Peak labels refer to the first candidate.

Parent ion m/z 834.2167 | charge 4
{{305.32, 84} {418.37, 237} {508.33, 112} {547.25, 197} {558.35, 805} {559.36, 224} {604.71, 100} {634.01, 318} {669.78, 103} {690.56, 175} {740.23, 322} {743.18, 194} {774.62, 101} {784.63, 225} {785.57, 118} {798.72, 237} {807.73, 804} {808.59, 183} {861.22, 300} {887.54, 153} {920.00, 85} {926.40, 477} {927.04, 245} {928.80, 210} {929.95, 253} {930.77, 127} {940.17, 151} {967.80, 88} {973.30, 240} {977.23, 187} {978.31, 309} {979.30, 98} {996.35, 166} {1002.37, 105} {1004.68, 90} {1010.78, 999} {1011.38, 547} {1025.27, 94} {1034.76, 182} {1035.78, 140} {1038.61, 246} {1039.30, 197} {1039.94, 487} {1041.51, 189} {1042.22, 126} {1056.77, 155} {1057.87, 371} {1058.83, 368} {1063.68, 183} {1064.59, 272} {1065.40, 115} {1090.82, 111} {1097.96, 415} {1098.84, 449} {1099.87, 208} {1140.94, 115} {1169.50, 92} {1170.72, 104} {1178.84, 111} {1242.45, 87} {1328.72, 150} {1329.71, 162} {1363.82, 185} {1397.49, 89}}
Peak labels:
- b1, 418.37
- b2, 547.25
- y5, 558.35
- y5 iso1, 559.36
- b6 2+, 634.01
- b7 2+, 690.56
- b8 2+, 740.23
- y13 2+, 743.18
- y7, 774.62
- y14 2+, 807.73
- b10 2+, 861.22
- y8, 887.54
- b19 3+, 926.40
- y16 2+, 928.80
- y22 3+, 929.95
- y17 2+, 978.31
- y18 2+, 1034.76
- y19 2+, 1098.84
- y12, 1328.72
Suggested sequence: [iTRAQ8plex]-LETGK[iTRAQ8plex]EIVIEERPSQELTDLNGVR
Probability correct: 99%
Theoretical neutral mass: 3332.8401 Da; Cleavages seen: 12 of 23; Measured neutral mass: 3332.838 Da; Residues whose order the peaks leave open: T3-K5, I9-E10, P13-E16, T18-D19, L20-R24

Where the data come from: The origin of the sample is Rattus rattus. Experimental condition: material: INS-1E insulinoma cells; strain: INS-1E. For digestion, trypsin was used. Acquisition details: instrument LTQ Orbitrap Velos, fragmentation CID. Fragment m/z values are accurate only to about 0.5.